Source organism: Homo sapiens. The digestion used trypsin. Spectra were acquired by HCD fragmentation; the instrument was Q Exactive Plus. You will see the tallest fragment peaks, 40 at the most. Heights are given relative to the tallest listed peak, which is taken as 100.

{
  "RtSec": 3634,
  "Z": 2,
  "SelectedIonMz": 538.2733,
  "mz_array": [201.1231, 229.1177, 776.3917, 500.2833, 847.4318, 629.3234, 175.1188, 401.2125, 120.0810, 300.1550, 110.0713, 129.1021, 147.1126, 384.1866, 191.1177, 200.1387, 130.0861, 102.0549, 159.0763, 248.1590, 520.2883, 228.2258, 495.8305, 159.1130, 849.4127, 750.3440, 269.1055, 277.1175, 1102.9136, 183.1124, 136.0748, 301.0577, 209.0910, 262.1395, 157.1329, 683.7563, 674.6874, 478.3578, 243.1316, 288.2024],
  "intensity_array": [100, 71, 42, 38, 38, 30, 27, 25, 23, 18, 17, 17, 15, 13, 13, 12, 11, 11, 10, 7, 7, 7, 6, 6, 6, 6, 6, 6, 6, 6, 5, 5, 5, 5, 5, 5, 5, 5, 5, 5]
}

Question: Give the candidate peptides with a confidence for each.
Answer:
1. DLAFEVPER | 0.99

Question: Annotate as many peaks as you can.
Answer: 102.0549 (immonium E), 120.0810 (immonium F), 175.1188 (y1), 201.1231 (a2), 229.1177 (b2), 277.1175 (int FE), 300.1550 (b3), 384.1866 (y3-NH3), 401.2125 (y3), 500.2833 (y4), 629.3234 (y5), 776.3917 (y6), 847.4318 (y7)

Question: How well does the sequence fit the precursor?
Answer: The m/z calculates to 538.2746, so the error is -2.3 ppm.

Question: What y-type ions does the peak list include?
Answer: y1, y3, y4, y5, y6 and y7.

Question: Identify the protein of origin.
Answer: KAT8 regulatory NSL complex subunit 3 (KANSL3, Q9P2N6), residues 501 to 509.